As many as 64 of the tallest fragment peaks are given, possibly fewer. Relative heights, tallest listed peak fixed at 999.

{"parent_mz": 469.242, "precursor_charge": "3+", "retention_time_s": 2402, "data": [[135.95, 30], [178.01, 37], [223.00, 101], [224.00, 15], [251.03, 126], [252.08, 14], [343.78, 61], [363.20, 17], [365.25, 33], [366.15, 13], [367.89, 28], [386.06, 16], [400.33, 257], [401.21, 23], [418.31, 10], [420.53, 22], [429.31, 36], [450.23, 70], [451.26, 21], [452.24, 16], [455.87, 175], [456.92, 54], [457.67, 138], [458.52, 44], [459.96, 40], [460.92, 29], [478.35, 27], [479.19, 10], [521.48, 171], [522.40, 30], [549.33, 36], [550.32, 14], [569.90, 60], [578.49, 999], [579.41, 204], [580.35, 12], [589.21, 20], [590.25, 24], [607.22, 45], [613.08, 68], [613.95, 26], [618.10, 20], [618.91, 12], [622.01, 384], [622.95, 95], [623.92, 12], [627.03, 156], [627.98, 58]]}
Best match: YSNLEIHVSSTR, high, 99%
Mods: none
Intensity explained: 66%
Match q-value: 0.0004
Organism: Streptococcus agalactiae
Observed mass: 1404.704 Da
Stretches of unproven order: S9-R12
Identified fragments:
450.23,y4
549.33,y5
343.78,y6^2
400.33,y7^2
521.48,y9^2
578.49,y10^2
622.01,y11^2
251.03,b2
365.25,b3
478.35,b4
607.22,b5
429.31,b7^2
455.87,y8-H2O^2
590.25,b5-NH3
223.00,a2
451.26,y4 iso1
479.19,b4 iso1
550.32,y5 iso1

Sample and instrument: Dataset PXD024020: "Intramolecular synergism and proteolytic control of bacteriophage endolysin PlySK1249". Species in the dataset: Streptococcus agalactiae FSL S3-026 and Streptococcus dysgalactiae subsp. equisimilis SK1249. Digested with trypsin. Expect fragment mass errors of up to 0.5 m/z.